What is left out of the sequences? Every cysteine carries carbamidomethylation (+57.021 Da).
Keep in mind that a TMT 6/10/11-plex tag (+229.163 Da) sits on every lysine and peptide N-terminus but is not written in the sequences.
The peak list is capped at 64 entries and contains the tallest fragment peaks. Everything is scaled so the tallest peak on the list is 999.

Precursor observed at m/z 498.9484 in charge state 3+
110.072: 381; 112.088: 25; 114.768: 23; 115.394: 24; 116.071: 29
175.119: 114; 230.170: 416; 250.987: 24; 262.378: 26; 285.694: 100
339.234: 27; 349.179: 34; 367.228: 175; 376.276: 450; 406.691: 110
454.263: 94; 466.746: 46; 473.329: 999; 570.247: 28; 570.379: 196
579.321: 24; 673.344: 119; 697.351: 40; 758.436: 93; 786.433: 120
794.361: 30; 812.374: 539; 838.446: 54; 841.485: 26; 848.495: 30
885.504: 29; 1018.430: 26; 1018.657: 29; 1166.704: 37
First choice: HSEGGDIPPK (near certain)
Chemical formula: C60[13C]8H109N15[15N]2O20; Monoisotopic mass: 1493.8244 Da; Error: -0.7 ppm; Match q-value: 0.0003; Protein: Protein mono-ADP-ribosyltransferase PARP16 (PARP16, Q8N5Y8); Location: 244-253; Measured neutral mass: 1493.823 Da; Residues whose order the peaks leave open: E3-G5
Peak annotations:
y2	473.329
b6	812.374
y1	376.276
whole tag	230.170
H immonium	110.072
y3	570.379
b1	367.228
b6++	406.691
y3++	285.694
b2	454.263
b5	697.351
b5++	349.179
b6-H2O	794.361
a1	339.234

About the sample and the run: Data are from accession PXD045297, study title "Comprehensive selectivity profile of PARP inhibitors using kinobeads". The sample was prepared from Homo sapiens. Experimental condition: material: lysate mix of HEK293, K-562, HepG2 cells and placenta; method: kinobeads pull-down, TMT labelled. Digested with trypsin.